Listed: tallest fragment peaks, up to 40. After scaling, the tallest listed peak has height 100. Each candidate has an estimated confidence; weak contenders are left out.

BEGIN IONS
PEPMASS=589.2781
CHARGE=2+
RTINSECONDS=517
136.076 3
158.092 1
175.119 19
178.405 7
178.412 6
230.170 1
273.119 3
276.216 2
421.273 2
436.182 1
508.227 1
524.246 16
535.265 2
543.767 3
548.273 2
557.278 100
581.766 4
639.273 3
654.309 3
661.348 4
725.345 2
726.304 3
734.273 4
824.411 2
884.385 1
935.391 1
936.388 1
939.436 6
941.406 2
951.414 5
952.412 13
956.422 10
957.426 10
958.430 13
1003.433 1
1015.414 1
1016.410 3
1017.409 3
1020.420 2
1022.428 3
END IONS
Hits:
1) (+304.21)-M(+15.99)SDAYDR, probability 0.99
Chemical formula: C42[13C]7H77N11[15N]2O18S; Monoisotopic mass: 1176.5406 Da; Explained intensity: 62%; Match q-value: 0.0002; Source protein: Purine nucleoside phosphorylase (PNP, P00491); Precursor neutral mass: 1176.542 Da; Cleavage: one end was not made by the enzyme
Interpreted peaks: 175.119 (y1 +R), 524.246 (y4 +AYD), 639.273 (y5 +D), 726.304 (y6 +S), 654.309 (b3 +(+304.21)-M(+15.99)SD), 725.345 (b4 +A), 1003.433 (b6 +YD), 158.092 (y1-17), 273.119 (y2-17), 436.182 (y3-17), 661.348 (b4-64), 824.411 (b5-64), 939.436 (b6-64), 557.278 (parent-64^2+), 136.076 (Imm-Y)

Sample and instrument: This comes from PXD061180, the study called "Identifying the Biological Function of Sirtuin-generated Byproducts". The sample was taken from Homo sapiens. Conditions of this sample: strain: HCT116; material: cell lysate; extract: soluble fraction after 48-58 °C heat gradient; multiplexed treatments: water control, O-acetyl-ADP-ribose, ADP-ribose, nicotinamide, NAD, AMP (1 mM each). The digest was prepared with trypsin. The instrument was Orbitrap Fusion Lumos, and the fragmentation method was HCD.